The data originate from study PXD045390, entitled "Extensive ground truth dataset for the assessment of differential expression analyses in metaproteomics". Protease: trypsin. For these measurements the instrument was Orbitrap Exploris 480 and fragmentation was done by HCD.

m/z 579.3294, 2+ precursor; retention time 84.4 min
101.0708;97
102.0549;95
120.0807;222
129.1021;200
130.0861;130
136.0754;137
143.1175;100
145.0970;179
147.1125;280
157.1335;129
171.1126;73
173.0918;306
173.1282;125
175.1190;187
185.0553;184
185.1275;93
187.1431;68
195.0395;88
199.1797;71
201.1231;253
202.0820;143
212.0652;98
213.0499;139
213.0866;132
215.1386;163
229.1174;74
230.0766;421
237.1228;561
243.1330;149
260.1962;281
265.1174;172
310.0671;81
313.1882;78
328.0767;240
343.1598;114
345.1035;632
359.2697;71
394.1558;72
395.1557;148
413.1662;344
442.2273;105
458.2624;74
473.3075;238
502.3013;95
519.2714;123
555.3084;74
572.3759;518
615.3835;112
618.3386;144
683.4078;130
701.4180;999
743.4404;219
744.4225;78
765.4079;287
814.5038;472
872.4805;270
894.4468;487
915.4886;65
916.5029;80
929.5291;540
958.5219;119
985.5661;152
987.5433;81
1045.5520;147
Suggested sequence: TALEQIDLVR
Match confidence: fairly high, 90%
Competing matches: none close
PTMs: none | Theoretical neutral mass: 1156.6452 Da | Bonds covered: 6 of 9 | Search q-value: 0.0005 | Residues whose order the peaks leave open: T1-A2, D7-V9
Fragment matches: [(175.1190, "y1"), (502.3013, "y4"), (615.3835, "y5"), (743.4404, "y6"), (872.4805, "y7"), (985.5661, "y8"), (173.0918, "b2"), (145.0970, "a2"), (101.0708, "Q immonium"), (102.0549, "E immonium")]
Probable second peptide in the scan: DNDLEVNVLK (2+, m/z 579.80): y1 147.1125, b2 230.0766, y2 260.1962, b3 345.1035, y4 473.3075, y5 572.3759, y6 701.4180, y7 814.5038, y8 929.5291